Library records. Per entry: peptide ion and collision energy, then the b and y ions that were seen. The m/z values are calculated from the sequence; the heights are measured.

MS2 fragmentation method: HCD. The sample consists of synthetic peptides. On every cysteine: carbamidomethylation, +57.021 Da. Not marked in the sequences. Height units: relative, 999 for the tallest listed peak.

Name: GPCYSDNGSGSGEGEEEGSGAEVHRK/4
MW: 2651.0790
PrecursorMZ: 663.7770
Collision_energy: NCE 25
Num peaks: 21
155.08 21 b2
315.11 191 b3
470.75 47 y9 2+
478.18 134 b4
524.24 31 y15 3+
535.27 53 y10 2+
553.25 230 y16 3+
572.26 200 y17 3+
599.79 272 y11 2+
601.27 174 y18 3+
620.28 53 y19 3+
658.29 56 y20 3+
680.23 51 b6
692.83 999 y13 2+
757.35 289 y14 2+
785.86 827 y15 2+
829.37 334 y16 2+
851.30 54 b8
857.89 845 y17 2+
901.40 134 y18 2+
929.91 102 y19 2+

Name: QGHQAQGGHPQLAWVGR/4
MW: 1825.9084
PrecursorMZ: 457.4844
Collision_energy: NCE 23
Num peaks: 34
166.11 54 y3 2+
175.12 61 y1
232.14 388 y2
259.15 123 y4 2+
261.62 105 b5 2+
323.15 61 b3
325.65 35 b6 2+
331.21 603 y3
376.18 120 b11 3+
413.87 78 b12 3+
437.55 37 b13 3+
451.20 241 b4
463.76 856 y8 2+
499.58 13 b14 3+
499.73 28 b10 2+
517.29 999 y4
522.24 113 b5
532.29 13 y9 2+
547.95 16 y15 3+
560.80 43 y10 2+
563.76 132 b11 2+
566.96 234 y16 3+
588.33 333 y5
589.31 715 y11 2+
620.30 188 b12 2+
653.34 203 y12 2+
655.82 242 b13 2+
688.86 130 y13 2+
701.41 243 y6
748.86 52 b14 2+
752.89 61 y14 2+
764.34 41 b8
829.47 42 y7
926.52 148 y8

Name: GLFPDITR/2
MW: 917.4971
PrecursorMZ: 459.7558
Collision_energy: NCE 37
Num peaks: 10
171.11 122 b2
175.12 180 y1
276.17 70 y2
301.17 382 y5 2+
318.18 4 b3
374.70 10 y6 2+
389.25 552 y3
504.28 420 y4
601.33 999 y5
748.40 159 y6

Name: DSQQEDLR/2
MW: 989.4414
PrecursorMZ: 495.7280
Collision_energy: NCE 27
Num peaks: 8
175.12 999 y1
203.07 127 b2
288.20 486 y2
394.70 109 y6 2+
403.23 117 y3
532.27 492 y4
660.33 916 y5
788.39 299 y6

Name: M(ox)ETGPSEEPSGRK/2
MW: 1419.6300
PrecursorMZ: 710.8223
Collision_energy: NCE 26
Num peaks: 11
277.09 344 b2
360.24 204 y3
378.13 288 b3
435.15 208 b4
544.32 558 y5
572.78 999 y11 2+
673.36 354 y6
877.32 187 b8
986.49 588 y9
1043.51 591 y10
1144.56 347 y11

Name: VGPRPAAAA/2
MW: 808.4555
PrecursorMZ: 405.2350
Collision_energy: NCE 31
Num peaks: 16
157.10 83 b2
161.09 332 y2
232.13 10 y3
254.16 54 b5 2+
289.67 41 b6 2+
325.19 68 b7 2+
327.19 15 y7 2+
360.71 16 b8 2+
400.22 27 y5
410.25 126 b4
556.32 16 y6
578.34 229 b6
649.38 999 b7
653.37 239 y7
710.39 397 y8
720.42 271 b8

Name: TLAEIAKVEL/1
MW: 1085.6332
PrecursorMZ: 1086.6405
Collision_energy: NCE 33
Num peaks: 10
215.14 335 b2
286.18 463 b3
415.22 999 b4
488.31 228 y4
528.30 327 b5
559.34 131 y5
599.34 151 b6
727.43 92 b7
826.50 596 b8
955.55 193 b9

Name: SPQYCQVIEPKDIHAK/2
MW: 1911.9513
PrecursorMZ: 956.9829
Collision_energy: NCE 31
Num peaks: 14
313.15 94 b3
355.21 319 y3
468.29 325 y4
476.21 154 b4
583.32 86 y5
764.30 305 b6
800.91 156 y13 2+
808.47 999 y7
848.41 123 b14 2+
863.37 293 b7
937.51 427 y8
1050.59 426 y9
1149.66 127 y10
1437.75 136 y12

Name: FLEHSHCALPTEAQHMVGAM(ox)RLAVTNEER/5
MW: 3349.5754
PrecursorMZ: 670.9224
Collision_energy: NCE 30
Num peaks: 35
175.12 124 y1
261.16 120 b2
304.16 177 y2
328.14 67 b8 3+
376.18 31 b6 2+
390.20 24 b3
456.20 309 b7 2+
491.71 717 b8 2+
527.26 68 b4
541.25 25 b14 3+
548.26 297 b9 2+
577.29 124 y15 3+
586.94 24 b15 3+
614.29 65 b5
643.65 46 y17 3+
648.29 49 y5
681.84 182 y12 2+
686.67 77 y18 3+
711.83 36 b12 2+
720.35 147 y19 3+
731.38 652 y13 2+
747.36 127 y6
751.35 78 b6
752.70 999 y20 3+
790.39 91 y21 3+
796.90 192 y14 2+
811.38 35 b14 2+
814.07 34 y22 3+
818.40 48 y7
865.43 166 y15 2+
929.46 71 y16 2+
964.98 53 y17 2+
982.42 77 b8
1095.50 103 b9
1128.55 56 y20 2+

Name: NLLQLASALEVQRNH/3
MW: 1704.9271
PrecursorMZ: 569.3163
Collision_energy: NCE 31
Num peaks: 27
156.08 355 y1
228.13 961 b2
270.12 80 y2
277.64 10 y4 2+
327.18 33 y5 2+
341.22 577 b3
391.70 33 y6 2+
426.22 165 y3
448.24 98 y7 2+
469.28 75 b4
483.76 95 y8 2+
527.28 340 y9 2+
554.28 326 y4
562.79 604 y10 2+
582.36 30 b5
619.34 840 y11 2+
653.35 329 y5
683.37 608 y12 2+
739.91 999 y13 2+
782.39 383 y6
796.45 28 y14 2+
811.47 9 b8
895.47 248 y7
966.51 155 y8
1053.54 267 y9
1124.58 247 y10
1237.66 138 y11

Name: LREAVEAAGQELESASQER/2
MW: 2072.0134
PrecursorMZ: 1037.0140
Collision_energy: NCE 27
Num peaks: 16
175.12 999 y1
569.34 148 b5
677.32 535 y6
698.38 641 b6
769.42 146 b7
806.36 141 y7
840.46 248 b8
919.45 317 y8
1154.58 282 b11
1233.57 264 y11
1304.61 171 y12
1375.64 506 y13
1396.71 448 b13
1554.78 173 b15
1803.84 149 y17
1898.91 238 b18